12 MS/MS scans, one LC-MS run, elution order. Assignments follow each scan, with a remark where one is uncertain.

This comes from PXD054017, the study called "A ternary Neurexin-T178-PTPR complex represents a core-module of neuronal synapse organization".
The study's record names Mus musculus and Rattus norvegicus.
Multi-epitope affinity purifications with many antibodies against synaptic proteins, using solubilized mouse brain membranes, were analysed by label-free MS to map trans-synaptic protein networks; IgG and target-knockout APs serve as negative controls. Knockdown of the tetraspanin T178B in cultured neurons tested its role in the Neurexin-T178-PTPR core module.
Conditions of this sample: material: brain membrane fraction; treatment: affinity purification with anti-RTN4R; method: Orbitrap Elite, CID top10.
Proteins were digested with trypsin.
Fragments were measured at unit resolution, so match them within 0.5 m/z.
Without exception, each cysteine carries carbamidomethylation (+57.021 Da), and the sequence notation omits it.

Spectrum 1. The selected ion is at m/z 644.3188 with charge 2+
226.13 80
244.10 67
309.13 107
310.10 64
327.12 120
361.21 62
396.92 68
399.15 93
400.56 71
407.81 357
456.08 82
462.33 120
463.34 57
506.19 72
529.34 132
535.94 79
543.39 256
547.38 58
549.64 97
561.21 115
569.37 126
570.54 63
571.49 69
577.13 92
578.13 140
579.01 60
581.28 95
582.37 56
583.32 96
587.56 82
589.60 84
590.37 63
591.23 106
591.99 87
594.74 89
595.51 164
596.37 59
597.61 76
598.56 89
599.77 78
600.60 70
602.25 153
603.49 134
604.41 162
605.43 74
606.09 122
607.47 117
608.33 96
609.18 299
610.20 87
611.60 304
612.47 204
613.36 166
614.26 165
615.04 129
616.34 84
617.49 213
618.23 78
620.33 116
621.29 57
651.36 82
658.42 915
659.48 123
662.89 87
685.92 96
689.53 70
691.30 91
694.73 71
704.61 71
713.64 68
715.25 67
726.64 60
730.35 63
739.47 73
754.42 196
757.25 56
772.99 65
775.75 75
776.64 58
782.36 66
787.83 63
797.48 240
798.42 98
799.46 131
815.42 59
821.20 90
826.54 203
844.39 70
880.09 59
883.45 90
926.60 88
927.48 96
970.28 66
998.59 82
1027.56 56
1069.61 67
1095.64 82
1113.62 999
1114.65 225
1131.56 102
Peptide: (fo)-SQTERPVTADR
Confidence: 80%
Also possible: anything else, 20%
Fragment annotation: b2-H2O = 226.13, b2 = 244.10, b3-H2O = 327.12, y3 = 361.21, y7++ = 407.81, y4 = 462.33, y5-H2O = 543.39, y5 = 561.21, y6 = 658.42, y6 M+1 = 659.48, y7-NH3 = 797.48, y7-NH3 M+1 = 798.42, b7 = 826.54, b8 = 927.48, b9 = 998.59, y9-NH3 = 1027.56, b10-H2O = 1095.64, b10 = 1113.62, b10 M+1 = 1114.65

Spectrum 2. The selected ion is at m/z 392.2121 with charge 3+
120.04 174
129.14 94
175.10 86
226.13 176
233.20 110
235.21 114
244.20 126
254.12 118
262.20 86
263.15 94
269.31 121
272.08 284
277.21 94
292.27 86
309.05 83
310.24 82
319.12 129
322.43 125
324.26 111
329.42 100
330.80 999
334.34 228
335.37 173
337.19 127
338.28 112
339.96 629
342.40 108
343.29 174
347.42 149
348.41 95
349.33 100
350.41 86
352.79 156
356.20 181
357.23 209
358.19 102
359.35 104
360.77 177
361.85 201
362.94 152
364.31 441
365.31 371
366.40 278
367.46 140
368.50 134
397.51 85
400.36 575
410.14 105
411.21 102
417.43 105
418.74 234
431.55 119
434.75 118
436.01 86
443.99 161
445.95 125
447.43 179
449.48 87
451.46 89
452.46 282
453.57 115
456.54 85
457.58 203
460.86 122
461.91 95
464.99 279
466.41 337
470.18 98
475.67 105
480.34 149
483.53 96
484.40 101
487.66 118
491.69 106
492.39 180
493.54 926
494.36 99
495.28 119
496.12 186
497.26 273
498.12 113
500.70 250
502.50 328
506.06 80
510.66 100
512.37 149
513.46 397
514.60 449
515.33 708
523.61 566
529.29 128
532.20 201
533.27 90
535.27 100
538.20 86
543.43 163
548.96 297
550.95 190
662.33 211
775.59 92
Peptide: no confident match

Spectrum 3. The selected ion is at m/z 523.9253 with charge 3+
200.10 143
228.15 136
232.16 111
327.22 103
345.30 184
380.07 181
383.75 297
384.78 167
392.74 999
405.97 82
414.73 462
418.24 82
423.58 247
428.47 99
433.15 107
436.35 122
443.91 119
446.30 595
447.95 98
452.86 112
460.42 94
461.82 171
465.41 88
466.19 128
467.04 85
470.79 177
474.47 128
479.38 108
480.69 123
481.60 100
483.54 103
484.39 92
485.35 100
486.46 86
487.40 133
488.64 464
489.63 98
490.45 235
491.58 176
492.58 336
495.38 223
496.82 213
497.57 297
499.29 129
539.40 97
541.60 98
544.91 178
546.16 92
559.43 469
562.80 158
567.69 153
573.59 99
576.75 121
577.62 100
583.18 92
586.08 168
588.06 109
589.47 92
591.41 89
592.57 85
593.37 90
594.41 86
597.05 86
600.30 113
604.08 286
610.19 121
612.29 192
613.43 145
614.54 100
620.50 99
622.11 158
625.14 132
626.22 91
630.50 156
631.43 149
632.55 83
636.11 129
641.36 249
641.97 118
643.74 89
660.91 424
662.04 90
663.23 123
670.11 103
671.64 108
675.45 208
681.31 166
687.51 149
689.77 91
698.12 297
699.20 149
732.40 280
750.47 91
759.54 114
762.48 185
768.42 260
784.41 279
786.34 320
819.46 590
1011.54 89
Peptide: (fo)-GSHSQSSSPGALTLGR
Confidence: 35%
Also possible: GSHSQS(fo)SSPGALTLGR, 15%; GSHS(fo)QSSSPGALTLGR, 10%; GS(fo)HSQSSSPGALTLGR, 10%; anything else, 30%
These differ only in where the modification sits.
Fragment annotation (first sequence): y2 = 232.16, y3-H2O = 327.22, y3 = 345.30, y8++ = 392.74, y9++ = 436.35, y4 = 446.30, b10++ or y10-H2O++ = 470.79, y5 = 559.43, b12++ = 562.80, b6 = 612.29, y6 = 630.50, b14-H2O++ = 660.91, b14++ = 670.11, b7-H2O = 681.31, y7 = 687.51, y8 = 784.41, b8 = 786.34, b11 = 1011.54

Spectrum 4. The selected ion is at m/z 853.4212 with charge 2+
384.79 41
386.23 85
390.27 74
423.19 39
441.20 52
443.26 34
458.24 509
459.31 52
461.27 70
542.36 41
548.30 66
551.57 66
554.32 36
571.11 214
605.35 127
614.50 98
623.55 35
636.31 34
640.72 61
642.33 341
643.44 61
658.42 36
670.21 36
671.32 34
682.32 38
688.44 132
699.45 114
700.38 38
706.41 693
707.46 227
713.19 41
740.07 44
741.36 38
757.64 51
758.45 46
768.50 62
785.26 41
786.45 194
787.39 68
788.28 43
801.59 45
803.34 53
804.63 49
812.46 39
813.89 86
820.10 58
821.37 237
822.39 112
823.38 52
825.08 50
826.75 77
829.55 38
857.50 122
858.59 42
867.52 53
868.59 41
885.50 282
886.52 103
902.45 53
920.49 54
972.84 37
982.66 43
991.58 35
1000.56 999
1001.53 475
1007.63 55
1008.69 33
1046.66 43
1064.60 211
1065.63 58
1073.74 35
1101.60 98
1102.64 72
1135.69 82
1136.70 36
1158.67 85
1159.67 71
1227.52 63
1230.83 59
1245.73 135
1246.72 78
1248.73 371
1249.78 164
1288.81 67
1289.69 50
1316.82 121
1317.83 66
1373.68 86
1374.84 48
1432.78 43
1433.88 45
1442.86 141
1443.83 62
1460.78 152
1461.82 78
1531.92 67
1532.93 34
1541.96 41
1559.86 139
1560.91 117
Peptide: (fo)-RASDLAGSVDTGSAGSVK
Confidence: 80%
Also possible: RAS(fo)DLAGSVDTGSAGSVK, 5%; anything else, 15%
These differ only in where the modification sits.
Fragment annotation (first sequence): y4 = 390.27, b4-NH3 = 441.20, b4 = 458.24, b4 M+1 = 459.31, y5 = 461.27, y6 = 548.30, b5-NH3 = 554.32, y7 = 605.35, a6 or b13-H2O++ = 614.50, b6 = 642.33, b6 M+1 = 643.44, y8-H2O = 688.44, b7 = 699.45, b7 M+1 = 700.38, y8 = 706.41, y8 M+1 = 707.46, b8-H2O = 768.50, b8 = 786.45, b8 M+1 = 787.39, y9 = 821.37, y9 M+1 = 822.39, a9 = 857.50, b9-H2O = 867.52, b9 = 885.50, b9 M+1 = 886.52, y10-H2O = 902.45, y10 = 920.49, b10 = 1000.56, b10 M+1 = 1001.53, y11 = 1007.63, y11 M+1 = 1008.69, y12-H2O = 1046.66, y12 = 1064.60, y12 M+1 = 1065.63, b11 = 1101.60, b11 M+1 = 1102.64, y13 = 1135.69, y13 M+1 = 1136.70, b12 = 1158.67, b12 M+1 = 1159.67, b13 = 1245.73, b13 M+1 = 1246.72, y14 = 1248.73, y14 M+1 = 1249.78, b14 = 1316.82, b14 M+1 = 1317.83, b15 = 1373.68, b15 M+1 = 1374.84, b16-H2O = 1442.86, b16 = 1460.78, b16 M+1 = 1461.82, b17 = 1559.86, b17 M+1 = 1560.91

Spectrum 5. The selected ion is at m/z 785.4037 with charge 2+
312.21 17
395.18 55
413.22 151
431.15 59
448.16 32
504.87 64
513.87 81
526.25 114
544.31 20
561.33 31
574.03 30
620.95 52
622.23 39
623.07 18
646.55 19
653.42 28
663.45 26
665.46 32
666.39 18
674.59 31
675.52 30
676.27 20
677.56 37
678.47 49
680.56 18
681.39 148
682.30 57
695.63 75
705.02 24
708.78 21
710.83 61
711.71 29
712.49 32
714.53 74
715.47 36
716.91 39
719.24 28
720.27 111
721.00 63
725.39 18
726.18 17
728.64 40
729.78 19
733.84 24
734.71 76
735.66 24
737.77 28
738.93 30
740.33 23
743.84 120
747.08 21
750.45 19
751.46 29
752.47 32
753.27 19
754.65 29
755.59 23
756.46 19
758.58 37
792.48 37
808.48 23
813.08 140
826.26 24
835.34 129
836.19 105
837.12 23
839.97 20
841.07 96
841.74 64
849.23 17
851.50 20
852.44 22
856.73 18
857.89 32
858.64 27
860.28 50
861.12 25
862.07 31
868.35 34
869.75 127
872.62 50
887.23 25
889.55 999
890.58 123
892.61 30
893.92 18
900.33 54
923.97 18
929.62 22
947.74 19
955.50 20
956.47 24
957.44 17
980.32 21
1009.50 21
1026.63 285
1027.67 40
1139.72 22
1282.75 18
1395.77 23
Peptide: (fo)-VSDTIHPNNYLIR
Confidence: 50%
Also possible: VS(fo)DTIHPNNYLIR, 30%; anything else, 20%
These differ only in where the modification sits.
Fragment annotation (first sequence): b4-H2O = 413.22, b4 = 431.15, y8++ = 513.87, b5-H2O = 526.25, b6-H2O = 663.45, y5 = 678.47, b6 = 681.39, b6 M+1 = 682.30, y6 = 792.48, y7 = 889.55, y7 M+1 = 890.58, b8 = 892.61, y8 = 1026.63, y8 M+1 = 1027.67, y9 = 1139.72, b12 = 1395.77

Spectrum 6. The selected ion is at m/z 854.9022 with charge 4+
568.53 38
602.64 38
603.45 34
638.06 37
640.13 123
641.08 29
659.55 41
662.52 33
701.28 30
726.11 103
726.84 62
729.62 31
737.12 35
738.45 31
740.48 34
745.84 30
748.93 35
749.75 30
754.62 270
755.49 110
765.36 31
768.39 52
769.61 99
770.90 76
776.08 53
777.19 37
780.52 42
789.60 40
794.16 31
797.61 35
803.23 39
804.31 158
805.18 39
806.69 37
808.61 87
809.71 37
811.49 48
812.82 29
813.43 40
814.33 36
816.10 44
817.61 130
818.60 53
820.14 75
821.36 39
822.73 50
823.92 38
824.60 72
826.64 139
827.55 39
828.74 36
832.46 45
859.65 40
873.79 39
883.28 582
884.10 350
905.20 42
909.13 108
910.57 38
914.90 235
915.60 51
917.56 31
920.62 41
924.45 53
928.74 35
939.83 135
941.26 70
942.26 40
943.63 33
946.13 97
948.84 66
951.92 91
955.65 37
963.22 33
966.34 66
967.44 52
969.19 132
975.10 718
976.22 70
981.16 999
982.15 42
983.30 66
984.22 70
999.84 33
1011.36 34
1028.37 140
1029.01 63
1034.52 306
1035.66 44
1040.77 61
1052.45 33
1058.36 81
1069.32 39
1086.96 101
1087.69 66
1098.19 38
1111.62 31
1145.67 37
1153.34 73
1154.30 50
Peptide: SASACPTPTHTPQDSLTGVGGDVQEAFAQ(deam)SSRR
Confidence: 40%
Also possible: SASACPTPTHTPQDSLTGVGGDVQEAFAQSSRR picked at isotope +1, 30%; SASACPTPTHTPQDSLTGVGGDVQ(deam)EAFAQSSRR, 20%; anything else, 10%
Fragment annotation (first sequence): y22+++ or b15++ = 769.61, y15++ = 804.31, b16-H2O++ = 817.61, b16++ = 826.64, y17++ = 883.28, y26+++ = 914.90, y18++ = 939.83, b19-H2O++ = 946.13, y28+++ = 981.16, y29+++ or y9-H2O = 1034.52, y31+++ = 1086.96

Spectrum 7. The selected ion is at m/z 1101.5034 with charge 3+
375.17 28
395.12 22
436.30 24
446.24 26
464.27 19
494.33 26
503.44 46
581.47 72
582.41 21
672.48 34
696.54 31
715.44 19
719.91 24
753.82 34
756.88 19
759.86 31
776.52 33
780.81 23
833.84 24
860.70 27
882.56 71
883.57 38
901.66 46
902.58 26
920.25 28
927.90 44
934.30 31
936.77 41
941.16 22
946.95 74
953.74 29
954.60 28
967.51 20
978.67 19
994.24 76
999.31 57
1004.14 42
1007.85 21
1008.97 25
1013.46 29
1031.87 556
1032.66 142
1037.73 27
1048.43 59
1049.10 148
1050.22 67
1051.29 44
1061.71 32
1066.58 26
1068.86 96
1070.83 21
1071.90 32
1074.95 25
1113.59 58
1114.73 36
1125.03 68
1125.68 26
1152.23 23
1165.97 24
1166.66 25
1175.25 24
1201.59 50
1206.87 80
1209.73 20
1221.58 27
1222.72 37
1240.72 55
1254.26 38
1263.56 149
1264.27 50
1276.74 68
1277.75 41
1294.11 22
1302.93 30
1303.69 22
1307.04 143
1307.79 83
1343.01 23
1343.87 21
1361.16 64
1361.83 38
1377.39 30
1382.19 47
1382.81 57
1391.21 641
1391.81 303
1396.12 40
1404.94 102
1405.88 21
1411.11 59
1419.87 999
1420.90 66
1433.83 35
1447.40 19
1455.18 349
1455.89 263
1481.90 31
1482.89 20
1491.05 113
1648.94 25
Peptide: ASYAAGPASNYADPYRQLQ(deam)YCASVDSPYSK picked at isotope +1
Confidence: 65%
Also possible: ASYAAGPASNYADPYRQ(deam)LQYCASVDSPYSK picked at isotope +1, 20%; anything else, 15%
Fragment annotation (first sequence): b5 = 464.27, y4 = 494.33, y5 = 581.47, y5 M+1 = 582.41, y6 = 696.54, b9 = 776.52, y8 = 882.56, y8 M+1 = 883.57, y17++ = 1031.87, y10 = 1113.59, y10 M+1 = 1114.73, b21++ = 1175.25, y20++ = 1206.87, y21++ = 1263.56, y11 = 1276.74, y11 M+1 = 1277.75, y22++ = 1307.04, y24++ = 1391.21, b26++ = 1404.94, y25++ = 1419.87, y26++ = 1455.18, y27++ = 1491.05

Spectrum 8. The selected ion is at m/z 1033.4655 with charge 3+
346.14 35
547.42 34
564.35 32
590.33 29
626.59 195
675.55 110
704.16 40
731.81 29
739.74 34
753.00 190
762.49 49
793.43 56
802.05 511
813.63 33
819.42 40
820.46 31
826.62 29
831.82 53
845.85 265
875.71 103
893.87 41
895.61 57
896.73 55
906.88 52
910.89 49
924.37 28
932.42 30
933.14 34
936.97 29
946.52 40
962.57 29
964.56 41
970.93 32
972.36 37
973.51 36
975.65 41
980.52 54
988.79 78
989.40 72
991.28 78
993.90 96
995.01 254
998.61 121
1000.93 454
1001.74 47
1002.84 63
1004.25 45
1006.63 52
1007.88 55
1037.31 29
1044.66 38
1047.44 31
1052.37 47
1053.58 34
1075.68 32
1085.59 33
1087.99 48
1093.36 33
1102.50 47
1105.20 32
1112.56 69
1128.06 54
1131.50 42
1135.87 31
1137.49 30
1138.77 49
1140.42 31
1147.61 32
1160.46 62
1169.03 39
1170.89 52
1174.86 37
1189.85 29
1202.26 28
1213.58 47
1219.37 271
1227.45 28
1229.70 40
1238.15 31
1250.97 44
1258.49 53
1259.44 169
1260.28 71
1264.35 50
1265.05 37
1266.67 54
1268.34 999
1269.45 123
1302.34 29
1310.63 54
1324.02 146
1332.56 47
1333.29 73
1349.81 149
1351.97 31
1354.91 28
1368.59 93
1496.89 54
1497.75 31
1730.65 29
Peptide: unassigned

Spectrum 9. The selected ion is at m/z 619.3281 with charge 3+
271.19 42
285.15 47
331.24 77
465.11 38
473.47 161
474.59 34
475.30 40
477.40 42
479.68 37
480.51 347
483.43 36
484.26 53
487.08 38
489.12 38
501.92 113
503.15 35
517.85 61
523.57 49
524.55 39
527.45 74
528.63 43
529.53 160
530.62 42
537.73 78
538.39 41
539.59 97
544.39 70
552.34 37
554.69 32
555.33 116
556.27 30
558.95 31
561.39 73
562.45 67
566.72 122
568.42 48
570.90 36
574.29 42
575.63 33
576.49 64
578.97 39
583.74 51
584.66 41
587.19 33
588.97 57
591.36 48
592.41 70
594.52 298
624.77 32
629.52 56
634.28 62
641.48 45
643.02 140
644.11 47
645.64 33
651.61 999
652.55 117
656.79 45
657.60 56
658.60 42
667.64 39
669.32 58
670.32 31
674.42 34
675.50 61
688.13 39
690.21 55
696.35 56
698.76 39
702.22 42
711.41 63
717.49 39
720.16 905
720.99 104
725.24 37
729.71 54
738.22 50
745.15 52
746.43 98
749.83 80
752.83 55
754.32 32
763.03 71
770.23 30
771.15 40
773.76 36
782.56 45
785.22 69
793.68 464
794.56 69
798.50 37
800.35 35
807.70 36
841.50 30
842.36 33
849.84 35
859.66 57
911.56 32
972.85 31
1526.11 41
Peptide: (fo)-LEFHNIETGIITERR
Confidence: 85%
Also possible: anything else, 15%
Fragment annotation: b2 = 271.19, y2 = 331.24, y8++ = 473.47, y12+++ = 480.51, y13+++ or y9-NH3++ = 529.53, b4 = 555.33, b4 M+1 = 556.27, y4 = 561.39, y14-H2O+++ or y14-NH3+++ = 566.72, y10++ = 594.52, y11++ = 651.61, b5 = 669.32, b5 M+1 = 670.32, y5 = 674.42, y12++ = 720.16, b6 = 782.56, y13++ = 793.68, b14++ = 841.50, b7 = 911.56

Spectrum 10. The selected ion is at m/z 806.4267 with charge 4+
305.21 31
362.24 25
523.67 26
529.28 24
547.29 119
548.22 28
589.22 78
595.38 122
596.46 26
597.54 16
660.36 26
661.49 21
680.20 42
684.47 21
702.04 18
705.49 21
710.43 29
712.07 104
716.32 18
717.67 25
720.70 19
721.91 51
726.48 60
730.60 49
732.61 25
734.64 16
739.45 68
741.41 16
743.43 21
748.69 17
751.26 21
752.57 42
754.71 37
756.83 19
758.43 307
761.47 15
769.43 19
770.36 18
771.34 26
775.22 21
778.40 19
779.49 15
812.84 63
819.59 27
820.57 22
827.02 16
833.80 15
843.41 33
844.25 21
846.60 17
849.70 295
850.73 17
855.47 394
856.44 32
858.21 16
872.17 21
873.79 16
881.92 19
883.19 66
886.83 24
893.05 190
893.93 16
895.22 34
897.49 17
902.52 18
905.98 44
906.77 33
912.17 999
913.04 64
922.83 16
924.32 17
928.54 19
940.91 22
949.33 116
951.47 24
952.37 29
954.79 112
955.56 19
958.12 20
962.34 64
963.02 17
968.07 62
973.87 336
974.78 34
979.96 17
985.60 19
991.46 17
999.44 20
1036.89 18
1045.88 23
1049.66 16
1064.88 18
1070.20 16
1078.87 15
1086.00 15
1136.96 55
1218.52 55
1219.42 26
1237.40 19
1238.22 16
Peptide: (fo)-YLGQGLQYGSFTDLRHPTDLLSHPLPLR
Confidence: 80%
Also possible: anything else, 20%
Fragment annotation: b2 = 305.21, b3 = 362.24, b5-H2O = 529.28, b5 = 547.29, b5 M+1 = 548.22, y5 = 595.38, y5 M+1 = 596.46, b6 = 660.36, y20+++ = 758.43, b7-NH3 = 771.34, y7 = 819.59, y22+++ or b15-H2O++ = 855.47, y15++ = 883.19, y23+++ = 893.05, y24+++ = 912.17, b8 = 951.47, y25+++ = 954.79, y26+++ = 973.87

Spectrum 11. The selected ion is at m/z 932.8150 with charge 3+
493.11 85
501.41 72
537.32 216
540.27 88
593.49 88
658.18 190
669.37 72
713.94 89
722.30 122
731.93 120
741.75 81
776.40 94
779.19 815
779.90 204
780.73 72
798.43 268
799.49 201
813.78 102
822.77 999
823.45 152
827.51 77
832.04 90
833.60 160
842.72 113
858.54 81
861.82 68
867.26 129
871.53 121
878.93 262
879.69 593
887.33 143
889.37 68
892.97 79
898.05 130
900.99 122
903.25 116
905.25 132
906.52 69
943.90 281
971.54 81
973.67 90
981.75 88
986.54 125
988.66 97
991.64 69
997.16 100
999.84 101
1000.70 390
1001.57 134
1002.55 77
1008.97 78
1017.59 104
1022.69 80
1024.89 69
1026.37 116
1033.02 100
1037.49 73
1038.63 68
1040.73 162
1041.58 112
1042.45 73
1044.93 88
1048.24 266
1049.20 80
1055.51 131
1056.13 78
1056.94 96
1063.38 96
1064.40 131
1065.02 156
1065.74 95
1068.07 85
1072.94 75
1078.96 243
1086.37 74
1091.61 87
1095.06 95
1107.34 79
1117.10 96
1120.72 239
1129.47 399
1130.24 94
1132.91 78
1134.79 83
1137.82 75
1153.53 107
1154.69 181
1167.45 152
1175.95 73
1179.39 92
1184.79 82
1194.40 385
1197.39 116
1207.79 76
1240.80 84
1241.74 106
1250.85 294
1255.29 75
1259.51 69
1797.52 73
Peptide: (fo)-VAVLEEELELSNQEALNLRDQLSR
Confidence: 85%
Also possible: anything else, 15%
Fragment annotation: y8++ = 501.41, b5 = 540.27, y10++ = 593.49, y11++ = 658.18, b6 = 669.37, y12++ = 722.30, b13++ = 741.75, y13++ = 779.19, b7 = 798.43, y14++ = 822.77, y15++ = 878.93, b16-H2O++ = 889.37, y16++ = 943.90, b9 = 1040.73, b9 M+1 = 1041.58, y18++ = 1065.02, y19++ = 1129.47, b10 = 1153.53, b11 = 1240.80

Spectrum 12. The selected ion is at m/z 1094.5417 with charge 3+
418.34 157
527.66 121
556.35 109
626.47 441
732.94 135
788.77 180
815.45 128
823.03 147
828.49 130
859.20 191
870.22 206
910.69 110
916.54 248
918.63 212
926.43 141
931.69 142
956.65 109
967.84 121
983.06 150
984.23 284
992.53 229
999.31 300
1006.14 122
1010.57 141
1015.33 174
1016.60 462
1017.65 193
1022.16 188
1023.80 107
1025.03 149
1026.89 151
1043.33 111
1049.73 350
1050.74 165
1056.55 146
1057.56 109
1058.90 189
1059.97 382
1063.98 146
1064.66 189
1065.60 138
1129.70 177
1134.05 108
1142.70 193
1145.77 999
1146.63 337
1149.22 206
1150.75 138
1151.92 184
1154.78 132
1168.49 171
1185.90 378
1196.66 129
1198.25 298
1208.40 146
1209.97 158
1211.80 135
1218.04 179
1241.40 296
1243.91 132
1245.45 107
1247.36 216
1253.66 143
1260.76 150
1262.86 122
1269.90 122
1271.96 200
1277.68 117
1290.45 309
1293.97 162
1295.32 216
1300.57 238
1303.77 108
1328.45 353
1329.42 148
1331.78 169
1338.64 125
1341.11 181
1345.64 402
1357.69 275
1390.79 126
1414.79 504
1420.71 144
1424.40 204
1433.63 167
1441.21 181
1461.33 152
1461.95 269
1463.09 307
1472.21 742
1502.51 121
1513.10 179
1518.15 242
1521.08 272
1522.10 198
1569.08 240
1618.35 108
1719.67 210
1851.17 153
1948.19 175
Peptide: (fo)-VLVDNGYENIDFITDITWEDLQEIGITK
Confidence: 40%
Also possible: anything else, 60%
Fragment annotation: y4 = 418.34, b6 = 626.47, y7 = 788.77, b8 = 918.63, y9 = 1016.60, y9 M+1 = 1017.65, y10 = 1145.77, y10 M+1 = 1146.63, y21++ = 1247.36, b11 = 1260.76, y22++ = 1328.45, y11 = 1331.78, b12-NH3 = 1390.79, b25++ = 1461.33, b26++ = 1518.15